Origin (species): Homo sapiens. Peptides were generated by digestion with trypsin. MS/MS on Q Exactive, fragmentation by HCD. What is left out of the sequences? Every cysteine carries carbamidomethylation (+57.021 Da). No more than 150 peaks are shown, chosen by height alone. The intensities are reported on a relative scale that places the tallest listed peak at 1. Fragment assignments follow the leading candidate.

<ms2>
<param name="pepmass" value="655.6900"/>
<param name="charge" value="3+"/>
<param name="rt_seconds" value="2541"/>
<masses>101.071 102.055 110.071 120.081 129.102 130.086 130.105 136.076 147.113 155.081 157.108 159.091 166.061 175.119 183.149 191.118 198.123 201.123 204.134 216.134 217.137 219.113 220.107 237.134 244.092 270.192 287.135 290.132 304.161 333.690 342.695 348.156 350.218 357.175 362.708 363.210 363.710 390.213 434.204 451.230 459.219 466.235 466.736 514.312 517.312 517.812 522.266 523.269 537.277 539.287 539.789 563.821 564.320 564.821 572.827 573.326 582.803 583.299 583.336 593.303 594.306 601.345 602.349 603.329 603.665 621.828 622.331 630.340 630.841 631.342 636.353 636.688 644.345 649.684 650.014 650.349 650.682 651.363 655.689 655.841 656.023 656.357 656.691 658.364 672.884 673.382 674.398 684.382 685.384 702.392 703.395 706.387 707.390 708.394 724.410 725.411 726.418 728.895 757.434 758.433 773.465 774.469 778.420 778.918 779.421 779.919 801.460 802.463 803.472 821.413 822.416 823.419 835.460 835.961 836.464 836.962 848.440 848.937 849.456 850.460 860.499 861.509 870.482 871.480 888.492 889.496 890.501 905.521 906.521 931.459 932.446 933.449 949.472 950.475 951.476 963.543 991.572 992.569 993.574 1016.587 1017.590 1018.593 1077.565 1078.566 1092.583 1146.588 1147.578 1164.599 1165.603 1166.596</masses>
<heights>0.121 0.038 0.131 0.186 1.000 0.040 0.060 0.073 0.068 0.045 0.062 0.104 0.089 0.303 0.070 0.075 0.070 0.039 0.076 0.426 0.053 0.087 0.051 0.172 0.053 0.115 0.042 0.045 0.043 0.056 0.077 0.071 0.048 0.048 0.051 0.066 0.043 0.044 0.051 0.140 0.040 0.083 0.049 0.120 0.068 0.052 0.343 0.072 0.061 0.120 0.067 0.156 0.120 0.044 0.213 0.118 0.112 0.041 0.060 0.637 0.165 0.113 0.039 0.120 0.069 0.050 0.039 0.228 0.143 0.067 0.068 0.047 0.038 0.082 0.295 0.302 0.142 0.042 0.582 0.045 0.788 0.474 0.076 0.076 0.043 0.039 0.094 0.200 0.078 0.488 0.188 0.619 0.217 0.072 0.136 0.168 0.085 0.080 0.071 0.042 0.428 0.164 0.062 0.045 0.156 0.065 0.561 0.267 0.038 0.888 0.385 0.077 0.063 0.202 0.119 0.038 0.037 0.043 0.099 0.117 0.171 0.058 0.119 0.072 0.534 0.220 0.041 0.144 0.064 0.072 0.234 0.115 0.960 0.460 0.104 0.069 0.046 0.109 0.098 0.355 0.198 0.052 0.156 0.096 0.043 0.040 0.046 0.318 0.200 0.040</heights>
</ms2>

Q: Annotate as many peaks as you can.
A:
175.119  y1 +R
304.161  y2 +E
451.230  y3 +F
522.266  y4 +A
593.303  y5 +A
706.387  y6 +L
821.413  y7 +D
949.472  y8 +Q
1077.565  y9 +K
539.287  y9²⁺
1164.599  y10 +S
582.803  y10²⁺
848.440  y15²⁺
270.192  b2 +RL
514.312  b4 +PF
601.345  b5 +S
702.392  b6 +T
801.460  b7 +V
888.492  b8 +S
1016.587  b9 +K
572.827  b10²⁺ +Q
630.340  b11²⁺ +D
157.108  y1-H2O
287.135  y2-NH3
434.204  y3-NH3
931.459  y8-H2O
932.446  y8-NH3
466.235  y8-H2O²⁺
1146.588  y10-H2O
1147.578  y10-NH3
350.218  b3-NH3
583.336  b5-H2O
684.382  b6-H2O
342.695  b6-H2O²⁺
870.482  b8-H2O
563.821  b10-H2O²⁺
621.828  b11-NH3²⁺
674.398  a6
773.465  a7
860.499  a8
649.684  precursor-H2O³⁺
650.014  precursor-NH3³⁺
655.689  precursor³⁺
198.123  internal-SK-H2O
201.123  internal-TV
216.134  internal-SK
244.092  internal-QD
357.175  internal-QDL
459.219  internal-SKQD
101.071  immonium Q
102.055  immonium E
120.081  immonium F
217.137  internal-SK iso1
466.736  y8-H2O²⁺ iso1
523.269  y4 iso1
539.789  y9²⁺ iso1
564.320  b10-H2O²⁺ iso1
564.821  b10-H2O²⁺ iso2
573.326  b10²⁺ iso1
594.306  y5 iso1
602.349  b5 iso1
622.331  b11-NH3²⁺ iso1
630.841  b11²⁺ iso1
631.342  b11²⁺ iso2
650.349  precursor-NH3³⁺ iso1
650.682  precursor-NH3³⁺ iso2
656.023  precursor³⁺ iso1
656.357  precursor³⁺ iso2
656.691  precursor³⁺ iso3
685.384  b6-H2O iso1
703.395  b6 iso1
707.390  y6 iso1
708.394  y6 iso2
774.469  a7 iso1
802.463  b7 iso1
803.472  b7 iso2
822.416  y7 iso1
823.419  y7 iso2
848.937  y15²⁺ iso1
861.509  a8 iso1
871.480  b8-H2O iso1
889.496  b8 iso1
890.501  b8 iso2
933.449  y8-NH3 iso1
950.475  y8 iso1
951.476  y8 iso2
1017.590  b9 iso1
1018.593  b9 iso2
1078.566  y9 iso1
1165.603  y10 iso1

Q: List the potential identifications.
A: RLPFSTVSKQDLAAFER - confident, 99%
Probable co-eluting peptide: FAELAQIYAQR (2+, m/z 655.35): b2 219.113, b3 348.156, y4 537.277, y6 778.420, y7 849.456